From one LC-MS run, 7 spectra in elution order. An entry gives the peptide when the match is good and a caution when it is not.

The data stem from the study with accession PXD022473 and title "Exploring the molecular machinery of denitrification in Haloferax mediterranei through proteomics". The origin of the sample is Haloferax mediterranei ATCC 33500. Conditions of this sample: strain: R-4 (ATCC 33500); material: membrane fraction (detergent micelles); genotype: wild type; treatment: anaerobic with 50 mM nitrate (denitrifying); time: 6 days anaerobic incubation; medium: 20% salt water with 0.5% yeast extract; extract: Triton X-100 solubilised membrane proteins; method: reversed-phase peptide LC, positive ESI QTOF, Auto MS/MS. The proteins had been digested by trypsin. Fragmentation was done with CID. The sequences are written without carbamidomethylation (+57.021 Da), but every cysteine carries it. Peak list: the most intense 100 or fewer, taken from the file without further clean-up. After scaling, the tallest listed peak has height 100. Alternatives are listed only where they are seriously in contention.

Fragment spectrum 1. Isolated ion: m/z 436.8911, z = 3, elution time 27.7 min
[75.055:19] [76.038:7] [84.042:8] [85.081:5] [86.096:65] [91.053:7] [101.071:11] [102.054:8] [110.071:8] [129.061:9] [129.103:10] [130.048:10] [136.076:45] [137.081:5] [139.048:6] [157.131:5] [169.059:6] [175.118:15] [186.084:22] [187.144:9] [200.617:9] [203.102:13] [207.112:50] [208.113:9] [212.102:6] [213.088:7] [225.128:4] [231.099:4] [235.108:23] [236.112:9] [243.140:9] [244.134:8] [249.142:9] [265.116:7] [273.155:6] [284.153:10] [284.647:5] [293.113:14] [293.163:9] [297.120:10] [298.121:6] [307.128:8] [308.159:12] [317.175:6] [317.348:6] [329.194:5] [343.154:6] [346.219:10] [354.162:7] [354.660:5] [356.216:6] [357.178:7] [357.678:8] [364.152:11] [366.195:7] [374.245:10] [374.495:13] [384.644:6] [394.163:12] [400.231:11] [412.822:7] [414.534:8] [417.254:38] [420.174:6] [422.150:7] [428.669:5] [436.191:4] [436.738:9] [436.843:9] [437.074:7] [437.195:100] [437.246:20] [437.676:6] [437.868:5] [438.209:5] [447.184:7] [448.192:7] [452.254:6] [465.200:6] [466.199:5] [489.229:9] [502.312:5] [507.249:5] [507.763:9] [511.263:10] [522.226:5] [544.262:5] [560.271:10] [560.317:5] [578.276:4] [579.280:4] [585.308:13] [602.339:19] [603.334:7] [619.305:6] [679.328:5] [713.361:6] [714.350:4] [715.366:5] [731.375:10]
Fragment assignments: 86.096 = Imm-L/I, 207.112 = a2, 136.076 = Imm-Y, 417.254 = y3, 235.108 = b2, 602.339 = y5, 175.118 = y1, 293.113 = YE internal, 203.102 = ET-CO internal, 585.308 = y5-NH3, 400.231 = y3-NH3, 101.071 = Imm-Q, 364.152 = b3, 560.271 = b5-H2O, 346.219 = y2, 731.375 = y6, 293.163 = y5-NH3^2, 200.617 = y3-NH3^2, 208.113 = a2 M+1, 357.678 = y6-NH3^2, 102.054 = Imm-E, 265.116 = YE-CO internal, 213.088 = ET-H2O internal, 447.184 = b4-H2O, 366.195 = y6^2, 273.155 = y4^2, 713.361 = y6-H2O, 619.305 = y10^2, 465.200 = b4, 137.081 = Imm-Y M+1, 329.194 = y2-NH3, 578.276 = b5, 231.099 = ET internal, 714.350 = y6-NH3
Call: AYETIEGQAK(+43.01)R
Estimated probability: 90%

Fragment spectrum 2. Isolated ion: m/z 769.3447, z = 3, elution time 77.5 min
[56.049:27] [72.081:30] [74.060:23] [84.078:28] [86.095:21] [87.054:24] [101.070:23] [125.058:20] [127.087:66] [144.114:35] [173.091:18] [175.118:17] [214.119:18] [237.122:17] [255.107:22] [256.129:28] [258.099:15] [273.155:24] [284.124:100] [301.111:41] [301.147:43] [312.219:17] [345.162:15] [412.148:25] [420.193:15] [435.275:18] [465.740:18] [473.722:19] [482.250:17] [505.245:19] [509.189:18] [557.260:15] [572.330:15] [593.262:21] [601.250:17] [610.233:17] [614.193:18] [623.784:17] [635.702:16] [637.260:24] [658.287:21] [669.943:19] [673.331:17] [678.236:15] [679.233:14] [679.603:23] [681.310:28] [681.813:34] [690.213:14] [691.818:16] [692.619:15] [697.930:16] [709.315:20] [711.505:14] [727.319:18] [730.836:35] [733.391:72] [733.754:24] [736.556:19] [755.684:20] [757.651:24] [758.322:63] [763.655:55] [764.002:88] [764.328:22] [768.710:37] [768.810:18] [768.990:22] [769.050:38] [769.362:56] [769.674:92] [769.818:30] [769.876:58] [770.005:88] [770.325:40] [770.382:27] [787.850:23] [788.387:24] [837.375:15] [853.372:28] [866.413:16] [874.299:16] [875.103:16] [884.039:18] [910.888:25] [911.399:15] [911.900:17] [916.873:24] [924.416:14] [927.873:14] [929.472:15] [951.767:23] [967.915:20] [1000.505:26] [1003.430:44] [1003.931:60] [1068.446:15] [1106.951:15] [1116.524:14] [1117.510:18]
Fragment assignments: 284.124 = b2-NH3, 1003.931 = y17^2 M+1, 763.655 = precursor-NH3^3, 1003.430 = y17^2, 301.147 = b2, 301.111 = AND internal, 730.836 = y12^2, 144.114 = a1, 681.813 = y11^2 M+1, 72.081 = Imm-V, 853.372 = y14^2, 681.310 = y11^2, 1000.505 = y8, 910.888 = y15^2, 87.054 = Imm-N, 273.155 = a2, 787.850 = y13^2, 86.095 = Imm-L/I, 967.915 = y16^2, 435.275 = y3, 175.118 = y1, 601.250 = b5, 623.784 = y10^2, 929.472 = y7, 572.330 = y4, 927.873 = b16-NH3^2
Call: K(+43.01)EANDMNVDMDAGNWHFLR
Estimated probability: 90%

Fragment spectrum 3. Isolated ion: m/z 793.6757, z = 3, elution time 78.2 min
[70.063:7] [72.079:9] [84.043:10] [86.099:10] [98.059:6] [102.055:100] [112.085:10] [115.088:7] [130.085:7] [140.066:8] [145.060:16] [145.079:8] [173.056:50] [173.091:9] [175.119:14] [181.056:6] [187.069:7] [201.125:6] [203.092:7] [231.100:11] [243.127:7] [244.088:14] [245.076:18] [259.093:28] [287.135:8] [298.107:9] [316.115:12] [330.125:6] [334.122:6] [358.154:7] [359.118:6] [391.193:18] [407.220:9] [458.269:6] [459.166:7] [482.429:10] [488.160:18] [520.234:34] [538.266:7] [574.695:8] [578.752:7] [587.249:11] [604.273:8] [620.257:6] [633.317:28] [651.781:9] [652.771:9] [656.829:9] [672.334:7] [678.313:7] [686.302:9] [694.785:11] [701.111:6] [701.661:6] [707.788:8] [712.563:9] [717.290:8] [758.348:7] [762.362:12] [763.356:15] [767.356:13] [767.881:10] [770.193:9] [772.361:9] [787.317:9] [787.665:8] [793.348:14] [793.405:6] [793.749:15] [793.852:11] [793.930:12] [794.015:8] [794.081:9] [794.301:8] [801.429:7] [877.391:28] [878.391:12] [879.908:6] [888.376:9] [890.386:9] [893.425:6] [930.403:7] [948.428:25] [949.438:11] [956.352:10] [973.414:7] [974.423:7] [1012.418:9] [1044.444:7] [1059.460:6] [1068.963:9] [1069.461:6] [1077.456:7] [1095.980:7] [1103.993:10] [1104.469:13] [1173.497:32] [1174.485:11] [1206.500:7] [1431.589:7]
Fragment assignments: 102.055 = Imm-E, 173.056 = b1, 520.234 = y4, 1173.497 = b10, 633.317 = y5, 877.391 = y7, 948.428 = y8, 391.193 = y3, 488.160 = b4, 145.060 = a1, 244.088 = b2, 175.119 = y1, 316.115 = ADE internal, 762.362 = y6, 878.391 = y7 M+1, 694.785 = y12-H2O^2, 587.249 = b10^2, 949.438 = y8 M+1, 84.043 = Imm-E-H2O, 1103.993 = y19^2, 86.099 = Imm-L/I, 112.085 = Imm-R-NH3, 651.781 = b11^2, 287.135 = y2-NH3, 707.788 = b12-NH3^2, 787.665 = precursor-H2O^3, 1044.444 = b9, 1431.589 = b12, 973.414 = b8, 578.752 = b10-NH3^2, 974.423 = b8 M+1, 1077.456 = y9, 930.403 = b16^2, 1206.500 = y10, 359.118 = b3, 1059.460 = y9-H2O
Call: (+43.01)-EADEIRSEAEEEADELESER
Estimated probability: 90%

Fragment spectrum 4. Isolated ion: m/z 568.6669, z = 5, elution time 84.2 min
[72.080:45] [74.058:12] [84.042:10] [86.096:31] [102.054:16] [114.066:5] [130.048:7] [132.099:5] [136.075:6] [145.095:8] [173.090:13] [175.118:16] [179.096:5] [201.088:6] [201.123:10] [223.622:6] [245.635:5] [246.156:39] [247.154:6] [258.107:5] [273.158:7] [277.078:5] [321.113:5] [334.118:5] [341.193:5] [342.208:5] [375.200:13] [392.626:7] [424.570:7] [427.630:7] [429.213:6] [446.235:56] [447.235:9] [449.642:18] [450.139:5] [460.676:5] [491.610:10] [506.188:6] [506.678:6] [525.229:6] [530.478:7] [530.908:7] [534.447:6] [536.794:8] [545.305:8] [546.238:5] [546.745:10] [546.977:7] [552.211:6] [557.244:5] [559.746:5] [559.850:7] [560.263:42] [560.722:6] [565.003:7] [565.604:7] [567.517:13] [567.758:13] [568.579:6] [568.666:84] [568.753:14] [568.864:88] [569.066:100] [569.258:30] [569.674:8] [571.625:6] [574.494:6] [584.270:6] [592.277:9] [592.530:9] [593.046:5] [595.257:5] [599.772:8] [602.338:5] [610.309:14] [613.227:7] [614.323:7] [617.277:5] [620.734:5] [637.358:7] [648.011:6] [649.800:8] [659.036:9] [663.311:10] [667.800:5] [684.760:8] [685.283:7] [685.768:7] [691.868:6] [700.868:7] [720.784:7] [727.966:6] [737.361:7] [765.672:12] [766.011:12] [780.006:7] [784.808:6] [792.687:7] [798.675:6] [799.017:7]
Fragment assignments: 569.066 = precursor^5 M+2, 568.864 = precursor^5 M+1, 568.666 = precursor^5, 446.235 = y4, 72.080 = Imm-V, 246.156 = y2, 86.096 = Imm-L/I, 102.054 = Imm-E, 175.118 = y1, 610.309 = y16^3, 375.200 = y3, 173.090 = b2, 74.058 = a1, 765.672 = b20^3, 766.011 = b20^3 M+1, 447.235 = y4 M+1, 545.305 = y5, 145.095 = a2, 536.794 = y9^2, 424.570 = y11^3, 273.158 = y5^2, 700.868 = y12^2, 223.622 = y4^2, 727.966 = b19^3, 691.868 = y12-H2O^2, 429.213 = y4-NH3, 648.011 = y17^3, 179.096 = y3-H2O^2
Call: TAEQEADDIVEEAEAKREELVAEAR plus a potassium ion in place of a proton (+37.956 Da), site not determined
Estimated probability: 90%

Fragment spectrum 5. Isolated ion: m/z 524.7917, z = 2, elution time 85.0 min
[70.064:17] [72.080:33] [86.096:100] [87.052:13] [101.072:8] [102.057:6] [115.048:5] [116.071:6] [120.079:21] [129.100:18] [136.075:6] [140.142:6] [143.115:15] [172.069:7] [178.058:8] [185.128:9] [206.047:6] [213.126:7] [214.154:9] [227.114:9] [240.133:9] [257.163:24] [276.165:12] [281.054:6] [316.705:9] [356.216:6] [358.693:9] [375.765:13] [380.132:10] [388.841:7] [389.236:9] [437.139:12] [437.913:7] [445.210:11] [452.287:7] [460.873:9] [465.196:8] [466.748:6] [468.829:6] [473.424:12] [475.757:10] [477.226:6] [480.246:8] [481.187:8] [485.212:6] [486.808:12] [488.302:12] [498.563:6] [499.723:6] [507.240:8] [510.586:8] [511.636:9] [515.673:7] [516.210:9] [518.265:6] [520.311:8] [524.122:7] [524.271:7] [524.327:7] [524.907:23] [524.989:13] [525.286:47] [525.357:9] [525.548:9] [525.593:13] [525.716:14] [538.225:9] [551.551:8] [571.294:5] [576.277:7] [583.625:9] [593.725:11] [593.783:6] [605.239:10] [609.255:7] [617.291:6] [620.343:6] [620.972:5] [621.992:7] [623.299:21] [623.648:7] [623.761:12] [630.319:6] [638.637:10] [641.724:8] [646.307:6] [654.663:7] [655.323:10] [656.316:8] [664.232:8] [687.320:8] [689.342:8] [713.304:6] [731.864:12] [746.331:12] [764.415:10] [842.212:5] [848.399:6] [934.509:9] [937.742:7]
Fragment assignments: 86.096 = Imm-L/I, 72.080 = Imm-V, 257.163 = a3, 120.079 = Imm-F, 129.100 = y1-H2O, 87.052 = a1, 488.302 = y4, 764.415 = y6, 389.236 = y3, 934.509 = y8, 172.069 = b2, 115.048 = b1
Call: (+43.01)-AGLFEVELK
Estimated probability: 30%
Lower-ranked matches: another sequence or form (70%)

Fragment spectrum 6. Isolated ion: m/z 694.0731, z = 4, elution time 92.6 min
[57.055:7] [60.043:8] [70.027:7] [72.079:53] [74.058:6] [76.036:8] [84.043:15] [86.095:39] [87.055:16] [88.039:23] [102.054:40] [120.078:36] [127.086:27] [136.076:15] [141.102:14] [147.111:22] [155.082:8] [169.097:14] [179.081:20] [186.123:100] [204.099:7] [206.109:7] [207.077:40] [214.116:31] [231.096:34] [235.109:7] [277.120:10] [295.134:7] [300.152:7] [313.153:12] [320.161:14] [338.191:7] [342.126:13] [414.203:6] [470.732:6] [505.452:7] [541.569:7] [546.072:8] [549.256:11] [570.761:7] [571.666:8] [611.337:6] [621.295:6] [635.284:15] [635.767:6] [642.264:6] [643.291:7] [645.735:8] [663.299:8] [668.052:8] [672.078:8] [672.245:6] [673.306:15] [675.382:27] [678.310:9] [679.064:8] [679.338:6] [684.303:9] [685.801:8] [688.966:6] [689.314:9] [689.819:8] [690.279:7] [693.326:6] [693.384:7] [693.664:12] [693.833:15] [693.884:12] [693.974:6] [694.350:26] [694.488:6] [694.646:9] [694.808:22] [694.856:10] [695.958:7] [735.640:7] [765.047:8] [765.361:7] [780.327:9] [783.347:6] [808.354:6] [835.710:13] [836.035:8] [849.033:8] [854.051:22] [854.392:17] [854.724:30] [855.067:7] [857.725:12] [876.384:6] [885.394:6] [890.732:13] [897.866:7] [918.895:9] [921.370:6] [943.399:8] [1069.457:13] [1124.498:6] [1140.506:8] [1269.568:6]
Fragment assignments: 186.123 = a2, 72.079 = Imm-V, 102.054 = Imm-E, 86.095 = Imm-L/I, 120.078 = Imm-F, 214.116 = b2, 675.382 = y6, 147.111 = y1, 87.055 = a1, 84.043 = Imm-E-H2O, 780.327 = y14^2, 338.191 = y6^2, 74.058 = y1^2, 679.338 = b8-NH3, 1124.498 = y20^2
Call: NVGPGTVAIEFETPDGFEAEPGQFVK plus a calcium ion in place of two protons (+37.947 Da), site not determined
Estimated probability: 35%
Lower-ranked matches: another sequence or form (65%)

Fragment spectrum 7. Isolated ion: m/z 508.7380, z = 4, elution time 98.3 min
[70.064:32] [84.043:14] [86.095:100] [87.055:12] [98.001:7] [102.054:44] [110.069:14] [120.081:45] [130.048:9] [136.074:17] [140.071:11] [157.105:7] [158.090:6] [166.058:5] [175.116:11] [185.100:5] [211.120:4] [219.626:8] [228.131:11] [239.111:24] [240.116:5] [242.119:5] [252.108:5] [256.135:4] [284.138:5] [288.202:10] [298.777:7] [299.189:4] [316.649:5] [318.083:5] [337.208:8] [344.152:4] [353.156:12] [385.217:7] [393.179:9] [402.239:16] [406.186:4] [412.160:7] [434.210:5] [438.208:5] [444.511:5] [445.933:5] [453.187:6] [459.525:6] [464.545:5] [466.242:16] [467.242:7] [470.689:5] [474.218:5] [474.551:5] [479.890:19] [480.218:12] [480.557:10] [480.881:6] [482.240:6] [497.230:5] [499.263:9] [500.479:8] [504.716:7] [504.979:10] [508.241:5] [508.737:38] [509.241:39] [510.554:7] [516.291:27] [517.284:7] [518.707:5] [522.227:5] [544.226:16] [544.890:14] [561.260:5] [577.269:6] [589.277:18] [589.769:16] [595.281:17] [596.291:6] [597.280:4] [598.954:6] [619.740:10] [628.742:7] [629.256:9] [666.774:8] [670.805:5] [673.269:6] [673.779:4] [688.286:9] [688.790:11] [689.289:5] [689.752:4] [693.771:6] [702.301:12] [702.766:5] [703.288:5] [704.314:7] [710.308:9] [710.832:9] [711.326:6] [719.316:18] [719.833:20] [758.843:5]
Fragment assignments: 86.095 = Imm-L/I, 120.081 = Imm-F, 102.054 = Imm-E, 508.737 = precursor^4, 70.064 = Imm-P, 516.291 = y4, 239.111 = b2, 589.277 = y9^2, 595.281 = b5, 136.074 = Imm-Y, 466.242 = b4, 402.239 = y3, 84.043 = Imm-E-H2O, 110.069 = Imm-H, 702.301 = b11^2, 353.156 = b3, 87.055 = Imm-N, 175.116 = y1, 288.202 = y2, 619.740 = b10-H2O^2, 710.832 = y11-NH3^2, 499.263 = y4-NH3, 385.217 = y3-NH3, 467.242 = b4 M+1, 628.742 = b10^2, 158.090 = y1-NH3, 693.771 = b11-NH3^2, 577.269 = b5-H2O, 758.843 = b12^2, 240.116 = b2 M+1, 252.108 = HN internal, 670.805 = y10^2, 211.120 = a2
Call: THNLEPYFESFINNLR, carrying a potassium ion in place of a proton (+37.956 Da) at an undetermined site
Estimated probability: 90%